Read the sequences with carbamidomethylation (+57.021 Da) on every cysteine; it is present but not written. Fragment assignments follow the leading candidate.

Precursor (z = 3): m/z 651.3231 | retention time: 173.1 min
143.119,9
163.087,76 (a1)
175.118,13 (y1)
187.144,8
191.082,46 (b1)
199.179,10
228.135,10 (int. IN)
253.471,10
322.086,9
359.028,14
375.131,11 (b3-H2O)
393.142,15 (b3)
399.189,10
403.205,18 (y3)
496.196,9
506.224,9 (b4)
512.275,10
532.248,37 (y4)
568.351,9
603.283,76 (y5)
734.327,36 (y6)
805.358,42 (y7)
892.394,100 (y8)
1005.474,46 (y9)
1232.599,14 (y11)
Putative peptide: [+43.0058]-FSDLTINLLSAMAENNR
Estimated confidence: 85%
Molecular formula: C82H134N24O29S
Calculated monoisotopic mass: 1950.9469 Da
Mass error: +0.3 ppm
Explained intensity: 85%
Cleavages seen: 12 of 16
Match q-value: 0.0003
From protein: Oligomycin sensitivity conferral protein (NEMVEDRAFT_v1g94346, A7RV43)
Position in protein: 101-117
Observed mass: 1950.947 Da

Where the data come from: The analysed material came from Nematostella vectensis. Protease used: trypsin. Instrument: Q Exactive; fragmentation: HCD.